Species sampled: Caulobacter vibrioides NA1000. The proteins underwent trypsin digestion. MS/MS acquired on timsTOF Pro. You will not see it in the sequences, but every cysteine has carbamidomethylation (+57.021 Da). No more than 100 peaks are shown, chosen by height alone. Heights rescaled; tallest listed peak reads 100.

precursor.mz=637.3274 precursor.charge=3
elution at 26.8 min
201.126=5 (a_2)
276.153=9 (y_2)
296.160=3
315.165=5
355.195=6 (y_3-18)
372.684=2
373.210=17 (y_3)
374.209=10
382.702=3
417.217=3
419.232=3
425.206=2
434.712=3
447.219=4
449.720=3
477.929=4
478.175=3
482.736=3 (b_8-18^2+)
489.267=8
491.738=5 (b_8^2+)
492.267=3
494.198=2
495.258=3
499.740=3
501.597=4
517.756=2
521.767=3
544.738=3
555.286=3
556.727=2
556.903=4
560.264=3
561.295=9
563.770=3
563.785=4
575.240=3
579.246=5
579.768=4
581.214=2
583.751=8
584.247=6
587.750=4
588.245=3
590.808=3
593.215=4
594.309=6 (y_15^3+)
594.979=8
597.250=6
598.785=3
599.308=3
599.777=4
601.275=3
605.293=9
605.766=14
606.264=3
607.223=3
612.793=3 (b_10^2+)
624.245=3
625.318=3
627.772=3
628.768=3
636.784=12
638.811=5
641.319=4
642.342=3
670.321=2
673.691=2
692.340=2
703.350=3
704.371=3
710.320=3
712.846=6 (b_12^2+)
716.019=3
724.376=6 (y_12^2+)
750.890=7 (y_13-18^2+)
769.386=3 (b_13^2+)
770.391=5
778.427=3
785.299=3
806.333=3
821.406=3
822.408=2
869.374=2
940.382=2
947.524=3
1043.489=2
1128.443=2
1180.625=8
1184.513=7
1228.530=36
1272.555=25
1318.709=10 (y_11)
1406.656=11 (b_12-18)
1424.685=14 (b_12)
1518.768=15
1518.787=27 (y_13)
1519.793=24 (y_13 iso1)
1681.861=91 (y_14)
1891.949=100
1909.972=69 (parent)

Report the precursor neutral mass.
First m/z − 1.00728, then × 3: 1908.960 Da.

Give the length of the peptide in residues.
Peptide length = 16 residues.

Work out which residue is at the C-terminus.
Lysine (K).

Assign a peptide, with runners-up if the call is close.
1) EVYAEHRPELEAIPEK [near certain]